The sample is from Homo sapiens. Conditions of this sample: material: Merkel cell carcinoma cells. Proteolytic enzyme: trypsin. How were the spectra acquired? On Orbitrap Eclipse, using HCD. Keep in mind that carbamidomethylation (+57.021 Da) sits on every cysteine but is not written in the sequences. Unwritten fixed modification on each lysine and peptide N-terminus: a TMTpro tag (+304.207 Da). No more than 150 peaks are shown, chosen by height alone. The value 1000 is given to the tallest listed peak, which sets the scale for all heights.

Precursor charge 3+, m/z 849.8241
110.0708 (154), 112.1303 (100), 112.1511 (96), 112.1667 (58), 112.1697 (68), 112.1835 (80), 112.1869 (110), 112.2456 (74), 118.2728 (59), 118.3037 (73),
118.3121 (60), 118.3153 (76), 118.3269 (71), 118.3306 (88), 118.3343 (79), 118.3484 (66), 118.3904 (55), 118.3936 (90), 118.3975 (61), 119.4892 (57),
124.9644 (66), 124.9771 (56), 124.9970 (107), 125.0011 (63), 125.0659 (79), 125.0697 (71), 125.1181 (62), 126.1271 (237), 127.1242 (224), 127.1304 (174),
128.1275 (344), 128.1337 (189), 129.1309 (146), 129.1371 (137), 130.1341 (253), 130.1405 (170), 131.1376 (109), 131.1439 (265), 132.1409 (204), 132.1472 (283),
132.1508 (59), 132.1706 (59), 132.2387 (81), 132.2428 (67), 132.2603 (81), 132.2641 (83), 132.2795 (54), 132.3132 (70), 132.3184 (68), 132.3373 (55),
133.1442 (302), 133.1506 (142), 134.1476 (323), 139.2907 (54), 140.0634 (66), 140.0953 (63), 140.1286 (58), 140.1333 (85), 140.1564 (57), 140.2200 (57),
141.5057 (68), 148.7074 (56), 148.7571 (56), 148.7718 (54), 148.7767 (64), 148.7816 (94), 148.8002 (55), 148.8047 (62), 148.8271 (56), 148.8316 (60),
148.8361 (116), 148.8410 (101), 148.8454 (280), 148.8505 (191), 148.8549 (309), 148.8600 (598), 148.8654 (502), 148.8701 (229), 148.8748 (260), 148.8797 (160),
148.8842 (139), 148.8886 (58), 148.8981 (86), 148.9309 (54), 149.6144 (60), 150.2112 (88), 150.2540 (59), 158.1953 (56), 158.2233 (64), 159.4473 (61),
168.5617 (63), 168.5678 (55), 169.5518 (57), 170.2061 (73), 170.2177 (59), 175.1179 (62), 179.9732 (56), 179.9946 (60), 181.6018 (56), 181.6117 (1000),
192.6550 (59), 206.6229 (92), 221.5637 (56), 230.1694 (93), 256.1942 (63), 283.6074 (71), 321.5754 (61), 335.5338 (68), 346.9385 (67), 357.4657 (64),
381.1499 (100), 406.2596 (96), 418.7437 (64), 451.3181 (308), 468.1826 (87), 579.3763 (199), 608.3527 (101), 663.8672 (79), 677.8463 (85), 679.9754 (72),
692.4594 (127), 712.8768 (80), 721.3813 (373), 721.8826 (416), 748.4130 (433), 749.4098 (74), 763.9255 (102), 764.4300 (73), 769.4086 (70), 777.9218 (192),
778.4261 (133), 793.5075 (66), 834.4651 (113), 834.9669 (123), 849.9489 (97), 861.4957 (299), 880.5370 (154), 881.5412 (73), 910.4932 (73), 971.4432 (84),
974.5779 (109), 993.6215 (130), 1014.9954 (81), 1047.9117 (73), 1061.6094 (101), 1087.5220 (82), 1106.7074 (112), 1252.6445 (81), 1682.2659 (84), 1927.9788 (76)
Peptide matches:
- TLNDLISHQDILSTIQK - 0.99
Chemical formula: C100[13C]14H193N25[15N]4O35
Monoisotopic mass: 2546.4565 Da
Backbone bonds with an ion: 13 of 16
Source protein: Replication factor C subunit 5 (RFC5, P40937)
Residues: 30-46
Observed mass: 2546.450 Da
Cleavage: one end was not made by the enzyme
Peak assignments: y1 (451.3181) | y2 (579.3763) | y3 (692.4594) | y4 (793.5075) | y5 (880.5370) | y6 (993.6215) | y7 (1106.7074) | b1 (406.2596) | b4 (748.4130) | b5 (861.4957) | b6 (974.5779) | b7 (1061.6094) | b9^2 (663.8672) | b10^2 (721.3813) | b11^2 (777.9218) | b12^2 (834.4651) | b11-17^2 (769.4086) | int(HQD) (381.1499) | int(SHQD) (468.1826) | immonium H (110.0708) | tag reporter (126.1271) | tag reporter (127.1242) | tag reporter (127.1304) | tag reporter (128.1275) | tag reporter (128.1337) | tag reporter (129.1309) | tag reporter (129.1371) | tag reporter (130.1341) | tag reporter (130.1405) | tag reporter (131.1376) | tag reporter (131.1439) | tag reporter (132.1409) | tag reporter (132.1472) | tag reporter (132.1508) | tag reporter (133.1442) | tag reporter (133.1506) | tag reporter (134.1476) | b10^2 isotope (721.8826) | b4 isotope (749.4098) | b11^2 isotope (778.4261) | b12^2 isotope (834.9669) | y5 isotope (881.5412)